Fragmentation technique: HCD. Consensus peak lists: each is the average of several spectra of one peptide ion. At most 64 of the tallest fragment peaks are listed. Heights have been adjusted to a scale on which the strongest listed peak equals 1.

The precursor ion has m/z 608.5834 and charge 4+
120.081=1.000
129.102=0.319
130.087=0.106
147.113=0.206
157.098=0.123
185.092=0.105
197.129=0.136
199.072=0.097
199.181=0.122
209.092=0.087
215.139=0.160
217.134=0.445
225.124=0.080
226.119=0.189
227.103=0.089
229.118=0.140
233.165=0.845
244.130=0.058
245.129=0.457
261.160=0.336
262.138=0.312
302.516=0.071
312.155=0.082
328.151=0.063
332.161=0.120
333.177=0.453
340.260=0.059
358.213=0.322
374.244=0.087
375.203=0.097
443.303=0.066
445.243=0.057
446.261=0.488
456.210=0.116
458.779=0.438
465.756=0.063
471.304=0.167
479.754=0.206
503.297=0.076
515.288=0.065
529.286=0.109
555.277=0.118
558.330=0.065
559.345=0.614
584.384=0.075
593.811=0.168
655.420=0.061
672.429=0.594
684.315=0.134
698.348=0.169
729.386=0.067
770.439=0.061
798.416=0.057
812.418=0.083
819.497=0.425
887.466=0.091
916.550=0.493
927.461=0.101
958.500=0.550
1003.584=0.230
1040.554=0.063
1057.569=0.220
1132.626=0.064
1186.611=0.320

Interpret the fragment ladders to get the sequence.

Neutral mass 2430.304 Da (precursor m/z 608.5834, 4+).

y fragments, read from the C-terminus, starting with one water and one proton (19.018):
y1 147.113: +128.095 = K
y2 262.138: +115.025 = D
y3 333.177: +71.039 = A
y4 446.261: +113.084 = L/I
y5 559.345: +113.084 = L/I
y6 672.429: +113.084 = L/I
y7 819.497: +147.068 = F
y8 916.550: +97.053 = P
y9 1003.584: +87.034 = S
y10 1132.626: +129.042 = E
Taking the last y ion from MH+ leaves 1298.69 = residues left unassigned

Take a proton (1.007) as the start and read the b series from the N-terminus:
b2 261.160: +260.153 = a gap, perhaps F + L/I
b3 375.203: +114.043 = N
b4 503.297: +128.094 = K
b(n) 887.466: +384.169 = residues left unassigned
b(n) 958.500: +71.034 = A
b(n) 1057.569: +99.069 = V
b(n) 1186.611: +129.042 = E

Across the two ladders, b 1186.611 to the complement of y 1132.626: 113.08 = L/I

These steps get as far as (260.153 Da)NK(384.169 Da)AVELESPFLLLADK, leaving the gaps open. Any L could be I.

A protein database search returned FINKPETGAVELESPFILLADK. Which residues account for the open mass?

- FI: calculated 260.152, observed 260.153
- PETG: calculated 384.164, observed 384.169
The whole peptide comes to 2430.305 Da, against 2430.304 measured.

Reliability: 99%
Fragment annotation: 120.081: imm F, 129.102: y1-H2O, 130.087: y1-NH3, 147.113: y1, 157.098: internal SP-CO, 185.092: internal SP, 209.092: internal PE-H2O, 217.134: internal PF-CO, 227.103: internal PE, 229.118: internal VE, 233.165: a2, 244.130: y2-H2O, 245.129: internal PF, 261.160: b2, 262.138: y2, 328.151: internal PET, 332.161: internal SPF, 333.177: y3, 340.260: internal ILL, 358.213: internal PFI, 374.244: internal FIL, 375.203: b3, 445.243: internal SPFI, 446.261: y4, 456.210: internal PETGA, 458.779: y8++, 471.304: internal PFIL, 479.754: b9++, 503.297: b4, 529.286: b10++, 555.277: internal PETGAV, 559.345: y5, 584.384: internal PFILL, 593.811: b11++, 655.420: internal PFILLA, 672.429: y6, 819.497: y7, 887.466: b8, 916.550: y8, 958.500: b9, 1003.584: y9, 1057.569: b10, 1132.626: y10, 1186.611: b11